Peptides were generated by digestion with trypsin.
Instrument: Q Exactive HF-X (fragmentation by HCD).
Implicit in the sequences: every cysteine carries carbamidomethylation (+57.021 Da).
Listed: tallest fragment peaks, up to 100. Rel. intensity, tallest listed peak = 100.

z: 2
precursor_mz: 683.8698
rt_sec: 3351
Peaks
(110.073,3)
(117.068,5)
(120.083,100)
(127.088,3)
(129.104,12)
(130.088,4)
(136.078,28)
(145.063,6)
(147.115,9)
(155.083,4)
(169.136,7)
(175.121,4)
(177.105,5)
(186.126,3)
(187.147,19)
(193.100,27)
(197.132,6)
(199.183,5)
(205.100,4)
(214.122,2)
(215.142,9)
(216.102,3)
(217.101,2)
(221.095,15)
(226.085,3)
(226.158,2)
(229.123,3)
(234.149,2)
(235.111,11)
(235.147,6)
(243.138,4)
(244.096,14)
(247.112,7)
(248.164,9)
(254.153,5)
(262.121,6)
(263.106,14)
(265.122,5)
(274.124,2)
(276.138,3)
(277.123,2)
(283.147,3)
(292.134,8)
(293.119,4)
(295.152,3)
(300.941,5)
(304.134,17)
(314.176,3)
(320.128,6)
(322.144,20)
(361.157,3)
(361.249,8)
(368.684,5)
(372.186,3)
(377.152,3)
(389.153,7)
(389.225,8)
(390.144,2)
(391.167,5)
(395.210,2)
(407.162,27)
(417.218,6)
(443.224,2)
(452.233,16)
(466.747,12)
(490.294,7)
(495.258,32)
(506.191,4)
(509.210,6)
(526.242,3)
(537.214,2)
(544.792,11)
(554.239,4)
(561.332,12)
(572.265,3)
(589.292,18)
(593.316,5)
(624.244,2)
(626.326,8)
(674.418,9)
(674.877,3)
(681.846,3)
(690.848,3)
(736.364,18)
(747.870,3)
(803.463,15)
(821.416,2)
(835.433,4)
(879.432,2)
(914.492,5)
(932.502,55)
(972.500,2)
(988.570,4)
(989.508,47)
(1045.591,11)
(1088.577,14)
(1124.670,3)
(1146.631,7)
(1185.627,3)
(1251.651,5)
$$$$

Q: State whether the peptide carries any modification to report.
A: The answer is no.

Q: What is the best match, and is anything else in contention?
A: {"GYTIEELAELTK": "99%"}

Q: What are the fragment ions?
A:
129.10	y1-H2O
130.09	y1-NH3
136.08	immonium Y
147.12	y1
193.10	a2
221.10	b2
248.16	y2
304.13	b3-H2O
314.18	ELA internal
322.14	b3
361.25	y3
417.22	b4-H2O
490.29	y4
561.33	y5
674.42	y6
803.46	y7
914.49	y8-H2O
932.50	y8
1045.59	y9
1146.63	y10
Probable second peptide in the scan: SGFDFNEYVGPVFHGGYR (3+), giving b2 145.06, y1 175.12, b3 292.13, y3 395.21, b4 407.16, y4 452.23, y5 589.29, y6 736.36, y7 835.43, y9 989.51, y10 1088.58, y11 1251.65